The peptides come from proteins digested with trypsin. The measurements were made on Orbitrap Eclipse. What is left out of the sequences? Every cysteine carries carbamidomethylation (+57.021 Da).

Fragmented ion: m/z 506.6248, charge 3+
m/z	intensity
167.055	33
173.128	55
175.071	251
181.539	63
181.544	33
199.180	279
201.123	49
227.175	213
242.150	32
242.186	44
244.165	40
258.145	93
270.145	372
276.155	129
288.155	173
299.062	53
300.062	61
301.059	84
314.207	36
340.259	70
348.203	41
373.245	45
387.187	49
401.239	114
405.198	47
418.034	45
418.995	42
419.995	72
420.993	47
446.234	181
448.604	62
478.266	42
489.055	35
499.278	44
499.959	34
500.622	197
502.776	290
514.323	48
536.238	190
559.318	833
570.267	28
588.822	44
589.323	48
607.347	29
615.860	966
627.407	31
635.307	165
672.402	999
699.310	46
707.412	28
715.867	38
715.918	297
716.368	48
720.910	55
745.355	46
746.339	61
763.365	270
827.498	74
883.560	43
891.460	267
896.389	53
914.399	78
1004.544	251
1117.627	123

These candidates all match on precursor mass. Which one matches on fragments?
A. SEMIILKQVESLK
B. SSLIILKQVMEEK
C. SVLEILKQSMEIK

Result: B, SSLIILKQVMEEK. Match counts for b and y ions: 1 for A, 20 for B and 1 for C.

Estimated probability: 99%
Fragment matches: internal SL-CO at 173.128, b2+ at 175.071, internal LI-CO at 199.180, internal SL at 201.123, internal LI at 227.175, internal LK at 242.186, y2-H2O+ at 258.145, b3-H2O+ at 270.145, y2+ at 276.155, b3+ at 288.155, internal SLI at 314.207, internal LII at 340.259, a4+ at 373.245, y3-H2O+ at 387.187, b4+ at 401.239, y3+ at 405.198, y7++ at 446.234, y11+++ at 448.604, precursor-H2O+++ at 500.622, y8++ at 502.776, b5+ at 514.323, y4+ at 536.238, y9++ at 559.318, y10-NH3++ at 607.347, y10++ at 615.860, b6+ at 627.407, y5+ at 635.307, y11++ at 672.402, y12++ at 715.918, y6-H2O+ at 745.355, y6-NH3+ at 746.339, y6+ at 763.365, b8+ at 883.560, y7+ at 891.460, y8+ at 1004.544, y9+ at 1117.627